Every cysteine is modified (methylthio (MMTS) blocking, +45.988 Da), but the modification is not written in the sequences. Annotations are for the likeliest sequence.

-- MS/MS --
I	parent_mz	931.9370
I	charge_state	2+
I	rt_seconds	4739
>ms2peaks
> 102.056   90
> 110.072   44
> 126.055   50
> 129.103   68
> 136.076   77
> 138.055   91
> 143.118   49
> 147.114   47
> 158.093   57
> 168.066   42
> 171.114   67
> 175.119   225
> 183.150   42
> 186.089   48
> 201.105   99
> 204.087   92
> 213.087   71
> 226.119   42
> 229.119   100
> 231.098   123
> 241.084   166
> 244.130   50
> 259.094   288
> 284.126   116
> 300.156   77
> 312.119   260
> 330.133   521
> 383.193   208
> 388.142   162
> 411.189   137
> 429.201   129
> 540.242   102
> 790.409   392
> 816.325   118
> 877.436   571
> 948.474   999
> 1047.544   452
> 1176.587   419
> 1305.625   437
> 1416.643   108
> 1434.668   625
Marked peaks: 175.119: y1 +R | 790.409: y7 | 877.436: y8 +S | 948.474: y9 +A | 1047.544: y10 +V | 1176.587: y11 +E | 1305.625: y12 +E | 1434.668: y13 +E | 259.094: b2 +EE | 330.133: b3 +A | 429.201: b4 +V | 816.325: b7 +EEE | 158.093: y1-17 | 241.084: b2-18 | 312.119: b3-18 | 411.189: b4-18 | 102.056: a1 | 231.098: a2 | 143.118: int. AV-28 | 171.114: int. AV | 229.119: int. VE | 300.156: int. EAV
Best candidate: EEAVEEEVASGTENTLR
Conf.: 0.99
PTMs: none | Calculated monoisotopic mass: 1861.8541 Da | Precursor error: +2.9 ppm | Cleavages seen: 10 of 16 | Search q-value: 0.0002 | Measured neutral mass: 1861.859 Da | Residues whose order the peaks leave open: G11-L16

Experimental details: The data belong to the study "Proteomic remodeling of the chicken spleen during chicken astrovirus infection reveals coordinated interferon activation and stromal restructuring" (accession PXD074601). The sample is from Gallus gallus. Protease: trypsin. Data acquired on Q Exactive.